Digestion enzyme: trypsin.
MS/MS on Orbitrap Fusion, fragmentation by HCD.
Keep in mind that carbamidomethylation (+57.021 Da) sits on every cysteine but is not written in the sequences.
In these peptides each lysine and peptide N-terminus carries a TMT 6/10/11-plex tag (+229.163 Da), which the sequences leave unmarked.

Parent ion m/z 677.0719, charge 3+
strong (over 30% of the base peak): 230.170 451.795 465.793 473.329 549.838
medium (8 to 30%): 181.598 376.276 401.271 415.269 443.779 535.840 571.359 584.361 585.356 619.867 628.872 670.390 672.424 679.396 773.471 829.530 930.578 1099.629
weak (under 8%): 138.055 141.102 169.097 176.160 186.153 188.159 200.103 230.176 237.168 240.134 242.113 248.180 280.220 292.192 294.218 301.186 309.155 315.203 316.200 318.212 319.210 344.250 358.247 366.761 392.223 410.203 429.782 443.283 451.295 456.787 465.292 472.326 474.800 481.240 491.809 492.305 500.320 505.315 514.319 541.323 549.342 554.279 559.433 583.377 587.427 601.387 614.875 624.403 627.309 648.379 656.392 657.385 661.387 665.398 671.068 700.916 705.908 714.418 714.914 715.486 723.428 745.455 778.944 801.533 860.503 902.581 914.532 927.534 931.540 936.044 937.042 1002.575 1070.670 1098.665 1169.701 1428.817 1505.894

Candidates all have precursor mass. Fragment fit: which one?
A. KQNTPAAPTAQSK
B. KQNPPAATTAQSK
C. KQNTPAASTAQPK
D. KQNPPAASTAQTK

Option C.

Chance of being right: 99%
Annotation:
473.329  y2
549.838  b6^2+
465.793  b4^2+
230.170  intact tag
585.356  b7^2+
415.269  b3^2+
628.872  b8^2+
376.276  y1
670.390  b9-H2O^2+
584.361  y3-NH3
679.396  b9^2+
930.578  b4
829.530  b3
619.867  b8-H2O^2+
1099.629  y9
773.471  y5
672.424  y4
902.581  a4
705.908  b10-H2O^2+
456.787  b4-H2O^2+
587.427  b1
931.540  y7
860.503  y6
778.944  b11^2+
358.247  b2^2+
240.134  internal-PAA
583.377  y3-H2O
601.387  y3
714.914  b10^2+
141.102  internal-PA-CO
294.218  b1^2+
1002.575  y8
505.315  b5-H2O^2+
715.486  b2
1169.701  b7
541.323  b6-NH3^2+
671.068  prec-H2O^3+
237.168  y2^2+
1098.665  b6
1428.817  b10
559.433  a1
801.533  a3
514.319  b5^2+
169.097  internal-PA
1070.670  a6
200.103  internal-AQ